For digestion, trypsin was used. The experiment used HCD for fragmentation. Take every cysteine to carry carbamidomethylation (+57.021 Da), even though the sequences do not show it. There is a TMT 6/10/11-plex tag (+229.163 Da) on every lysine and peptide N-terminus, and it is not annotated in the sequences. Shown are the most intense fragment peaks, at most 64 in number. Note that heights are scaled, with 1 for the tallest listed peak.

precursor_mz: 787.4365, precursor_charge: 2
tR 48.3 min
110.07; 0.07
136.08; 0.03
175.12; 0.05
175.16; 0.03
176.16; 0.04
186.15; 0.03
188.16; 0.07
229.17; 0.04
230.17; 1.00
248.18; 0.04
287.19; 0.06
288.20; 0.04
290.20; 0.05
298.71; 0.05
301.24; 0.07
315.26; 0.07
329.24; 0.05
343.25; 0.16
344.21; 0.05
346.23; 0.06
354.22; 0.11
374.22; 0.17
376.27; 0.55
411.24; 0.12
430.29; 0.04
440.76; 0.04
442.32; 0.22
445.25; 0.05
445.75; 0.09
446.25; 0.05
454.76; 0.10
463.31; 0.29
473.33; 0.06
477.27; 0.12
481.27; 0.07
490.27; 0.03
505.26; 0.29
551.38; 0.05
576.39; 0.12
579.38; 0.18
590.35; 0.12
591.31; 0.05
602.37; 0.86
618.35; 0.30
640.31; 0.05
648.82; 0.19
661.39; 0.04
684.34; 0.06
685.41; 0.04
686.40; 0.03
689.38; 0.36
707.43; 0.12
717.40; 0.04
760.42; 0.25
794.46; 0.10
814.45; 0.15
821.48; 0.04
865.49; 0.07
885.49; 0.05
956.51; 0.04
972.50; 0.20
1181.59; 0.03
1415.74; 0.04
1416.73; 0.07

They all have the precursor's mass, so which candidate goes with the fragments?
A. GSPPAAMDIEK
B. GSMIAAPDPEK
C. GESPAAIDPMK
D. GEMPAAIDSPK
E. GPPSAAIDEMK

B

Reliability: 99%
Ion assignments: 376.27 -> y1, 602.37 -> y3, 717.40 -> y4, 814.45 -> y5, 885.49 -> y6, 956.51 -> y7, 287.19 -> b1, 374.22 -> b2, 505.26 -> b3, 618.35 -> b4, 689.38 -> b5, 760.42 -> b6, 972.50 -> b8, 346.23 -> a2, 477.27 -> a3, 590.35 -> a4, 661.39 -> a5, 230.17 -> cleaved tag
Looks chimeric with: LVHQNSASDDAEASMISK, charge 3, m/z 787.74; its peaks: 442.32 -> b2, 463.31 -> y2, 576.39 -> y3, 579.38 -> b3, 707.43 -> y4, 794.46 -> y5, 821.48 -> b5, 865.49 -> y6